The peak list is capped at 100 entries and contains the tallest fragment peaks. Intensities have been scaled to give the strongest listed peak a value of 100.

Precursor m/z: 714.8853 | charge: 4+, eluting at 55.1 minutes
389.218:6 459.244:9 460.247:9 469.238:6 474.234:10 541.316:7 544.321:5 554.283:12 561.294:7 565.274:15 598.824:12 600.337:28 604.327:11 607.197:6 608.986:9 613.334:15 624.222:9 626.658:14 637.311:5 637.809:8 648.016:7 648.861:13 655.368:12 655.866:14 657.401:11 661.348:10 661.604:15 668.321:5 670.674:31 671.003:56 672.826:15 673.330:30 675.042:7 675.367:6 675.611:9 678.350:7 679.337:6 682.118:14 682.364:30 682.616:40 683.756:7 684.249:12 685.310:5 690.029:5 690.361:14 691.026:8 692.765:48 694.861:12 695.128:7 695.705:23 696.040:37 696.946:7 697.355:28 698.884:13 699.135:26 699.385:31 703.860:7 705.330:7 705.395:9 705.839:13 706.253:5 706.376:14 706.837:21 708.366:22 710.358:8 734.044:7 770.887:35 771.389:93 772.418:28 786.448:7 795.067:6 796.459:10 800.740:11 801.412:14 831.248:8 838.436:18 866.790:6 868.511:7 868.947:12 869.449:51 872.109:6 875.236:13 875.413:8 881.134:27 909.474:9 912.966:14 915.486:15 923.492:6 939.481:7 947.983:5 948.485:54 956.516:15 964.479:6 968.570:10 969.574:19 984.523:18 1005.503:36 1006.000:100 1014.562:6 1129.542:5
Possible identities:
1) SKKLAEDPAALDKM(+15.99)KAEVEELRQQL: 90%
Modifications: oxidation on M14
Chemical formula: C122H210N34O42S
Theoretical neutral mass: 2855.5063 Da
Error: +2.0 ppm
Intensity explained: 17%
Bond coverage: 10 of 24
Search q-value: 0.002
Protein: cysteine--tRNA ligase (CHLRE_03g169850v5, A0A2K3DWZ7)
Residues: 831-855
Neutral mass: 2855.512 Da
Order not shown by the fragments: S1-K2, A5-D7, P8-A10, L11-E17, R22-L25
Assignments: 696.040 [y18^3+ isotope], 699.385 [precursor-CH4SO^4+ 2nd isotope], 772.418 [b7], 881.134 [y23^3+], 699.135 [precursor-CH4SO^4+ isotope], 695.705 [y18^3+], 838.436 [y22^3+], 915.486 [y7], 698.884 [precursor-CH4SO^4+], 800.740 [y21^3+], 691.026 [b19^3+], 734.044 [b20^3+], 648.016 [b18^3+], 786.448 [y6], 1014.562 [y8], 923.492 [y15^2+], 544.321 [y4]

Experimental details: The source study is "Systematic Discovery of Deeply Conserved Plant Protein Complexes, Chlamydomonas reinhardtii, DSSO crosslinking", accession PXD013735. The biological source of the sample is Chlamydomonas reinhardtii. The protein sample was treated with chymotrypsin for digestion. The instrument was Orbitrap Fusion Lumos, and the fragmentation method was CID.